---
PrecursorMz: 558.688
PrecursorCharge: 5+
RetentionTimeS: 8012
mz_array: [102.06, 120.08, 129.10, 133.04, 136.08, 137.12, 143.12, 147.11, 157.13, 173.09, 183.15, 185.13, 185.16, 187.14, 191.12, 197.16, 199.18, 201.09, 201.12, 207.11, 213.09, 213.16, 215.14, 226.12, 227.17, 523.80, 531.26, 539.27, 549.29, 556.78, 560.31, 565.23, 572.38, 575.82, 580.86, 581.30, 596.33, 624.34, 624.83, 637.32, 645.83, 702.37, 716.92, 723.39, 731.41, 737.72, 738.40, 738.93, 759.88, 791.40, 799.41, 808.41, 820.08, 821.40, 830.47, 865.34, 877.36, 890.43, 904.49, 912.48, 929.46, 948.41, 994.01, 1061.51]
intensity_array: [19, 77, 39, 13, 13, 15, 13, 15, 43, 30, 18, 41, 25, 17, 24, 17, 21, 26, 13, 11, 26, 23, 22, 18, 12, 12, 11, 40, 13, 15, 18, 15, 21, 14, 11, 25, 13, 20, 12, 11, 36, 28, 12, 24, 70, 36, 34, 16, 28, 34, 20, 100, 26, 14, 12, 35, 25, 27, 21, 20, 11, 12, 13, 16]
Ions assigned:
147.11 → y1
523.80 → y8++
581.30 → y9++
645.83 → y10++
702.37 → y11++
759.88 → y12++
808.41 → y13++
539.27 → y13+++
929.46 → y15++
737.72 → y18+++
820.08 → y20+++
185.13 → b2
1061.51 → b9
531.26 → b9++
129.10 → y1-H2O
637.32 → y10-NH3++
799.41 → y13-H2O++
157.13 → a2
102.06 → imm E
120.08 → imm F
133.04 → imm C(cam)
Sequence: IAFSC(+57.02)PQKELPDLEDLMKRENQK
Estimated probability: 99%
PTMs: carbamidomethylation on C5
Calculated mass: 2788.3888 Da
Bond coverage: 12 of 22
Species: Homo sapiens

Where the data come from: Sample from Homo sapiens. Conditions of this sample: material: prostate tissue, FFPE radical prostatectomy; extract: whole cell protein extract, FASP digest; method: super-SILAC spike-in, SAX fractionation, Q Exactive. Enzyme: trypsin. Fragmented using HCD.